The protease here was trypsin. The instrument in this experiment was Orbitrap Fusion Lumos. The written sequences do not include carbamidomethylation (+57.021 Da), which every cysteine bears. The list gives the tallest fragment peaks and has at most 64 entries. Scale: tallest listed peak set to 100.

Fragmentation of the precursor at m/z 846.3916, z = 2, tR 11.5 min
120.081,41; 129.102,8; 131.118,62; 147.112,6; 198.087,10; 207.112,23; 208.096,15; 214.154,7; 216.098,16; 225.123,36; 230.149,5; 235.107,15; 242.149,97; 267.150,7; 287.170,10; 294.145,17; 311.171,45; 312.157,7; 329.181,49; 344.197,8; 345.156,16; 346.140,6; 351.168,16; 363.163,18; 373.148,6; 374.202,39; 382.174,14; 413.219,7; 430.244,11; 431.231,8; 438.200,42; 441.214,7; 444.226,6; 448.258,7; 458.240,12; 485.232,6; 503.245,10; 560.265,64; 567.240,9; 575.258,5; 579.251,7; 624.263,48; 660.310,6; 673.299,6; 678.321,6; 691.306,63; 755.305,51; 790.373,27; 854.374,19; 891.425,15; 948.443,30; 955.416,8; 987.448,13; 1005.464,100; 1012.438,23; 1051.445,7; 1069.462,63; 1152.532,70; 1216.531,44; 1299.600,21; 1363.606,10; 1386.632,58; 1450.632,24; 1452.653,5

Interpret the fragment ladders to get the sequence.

A precursor at m/z 846.3916 with charge 2+ means a neutral mass of 1690.769 Da.

y series (read from the C-terminus; start 19.018, water plus a proton):
y1 147.112: +128.094 = K
y2 294.145: +147.033 = M(+15.99)
y3 351.168: +57.023 = G
y4 438.200: +87.032 = S
y5 567.240: +129.040 = E
y6 624.263: +57.023 = G
y7 755.305: +131.042 = M
y8 854.374: +99.069 = V
y9 955.416: +101.042 = T
y10 1012.438: +57.022 = G
y11 1069.462: +57.024 = G
y12 1216.531: +147.069 = F
y13 1363.606: +147.075 = F
y14 1450.632: +87.026 = S
Interval from the last y ion to the full peptide (MH+): 241.14 = a gap consistent with L/I + Q

Here is the b series, read from the N-terminus and starting from a proton (1.007):
b2 242.149: +241.142 = a gap consistent with L/I + Q
b3 329.181: +87.032 = S

These steps get as far as [241.142 Da]SFFGGTVMGESGM[Oxidation]K, leaving the gaps open.

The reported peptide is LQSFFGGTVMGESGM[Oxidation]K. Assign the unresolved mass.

Gap 241.142 -> LQ (241.143)
Calculated mass 1690.769 Da; observed 1690.769 Da.

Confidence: very strong, 99%
Annotation:
ion	m/z
F immonium	120.081
y1-H2O	129.102
y1	147.112
internal QS-H2O	198.087
internal SF-CO	207.112
a2	214.154
internal QS	216.098
b2-NH3	225.123
y2-CH4SO	230.149
internal SF	235.107
b2	242.149
y3-CH4SO	287.170
y2	294.145
b3-H2O	311.171
b3-NH3	312.157
b3	329.181
internal QSF-H2O	345.156
y3	351.168
internal QSF	363.163
y4-CH4SO	374.202
internal SFF	382.174
y4	438.200
b4-H2O	458.240
y5-CH4SO	503.245
y6-CH4SO	560.265
y5	567.240
y6	624.263
y13-H2O++	673.299
y7-CH4SO	691.306
y7	755.305
y8-CH4SO	790.373
y8	854.374
y9-CH4SO	891.425
y10-CH4SO	948.443
y9	955.416
y11-CH4SO	1005.464
y10	1012.438
y11-H2O	1051.445
y11	1069.462
y12-CH4SO	1152.532
y12	1216.531
y13-CH4SO	1299.600
y13	1363.606
y14-CH4SO	1386.632
y14	1450.632